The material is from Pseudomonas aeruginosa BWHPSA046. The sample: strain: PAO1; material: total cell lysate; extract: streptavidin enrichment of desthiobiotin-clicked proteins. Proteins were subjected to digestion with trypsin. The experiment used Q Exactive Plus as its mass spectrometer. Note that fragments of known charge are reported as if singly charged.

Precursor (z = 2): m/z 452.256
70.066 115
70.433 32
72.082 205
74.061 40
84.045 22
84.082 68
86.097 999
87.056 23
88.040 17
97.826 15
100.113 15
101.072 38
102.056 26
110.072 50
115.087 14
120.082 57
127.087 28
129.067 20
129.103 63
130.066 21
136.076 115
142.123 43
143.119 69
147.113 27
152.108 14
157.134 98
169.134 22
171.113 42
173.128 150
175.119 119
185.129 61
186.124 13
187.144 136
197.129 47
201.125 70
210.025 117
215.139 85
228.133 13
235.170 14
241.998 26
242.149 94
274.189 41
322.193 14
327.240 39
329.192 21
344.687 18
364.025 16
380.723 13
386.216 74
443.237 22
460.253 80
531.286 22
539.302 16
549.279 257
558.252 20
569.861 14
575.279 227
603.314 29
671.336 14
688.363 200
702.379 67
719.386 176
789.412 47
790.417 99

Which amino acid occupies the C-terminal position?
R = arginine.

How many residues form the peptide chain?
9 amino acid residues.

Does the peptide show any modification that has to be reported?
Nope.

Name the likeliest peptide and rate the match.
LAGIYGPGR
Confidence in the match: confident
Other candidates: -

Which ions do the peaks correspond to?
175.12 (y1), 329.19 (y3), 386.22 (y4), 549.28 (y5), 719.39 (y7), 790.42 (y8), 185.13 (b2), 242.15 (b3), 157.13 (a2), 101.07 (internal AG-CO), 129.07 (internal AG), 143.12 (internal GI-CO), 171.11 (internal GI), 70.07 (imm. P), 86.10 (imm. L/I), 136.08 (imm. Y)

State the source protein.
NAD(P)-dependent oxidoreductase (CAZ10_32405, A0A1Y3LCU1), residues 157 to 165 (not unique: other genes encoding it, 5).

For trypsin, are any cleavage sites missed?
No, none.

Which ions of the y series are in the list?
y1, y3, y4, y5, y7 and y8.

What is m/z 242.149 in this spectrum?
m/z 242.149 represents b3, namely the first 3 residues (LAG), charge 1+.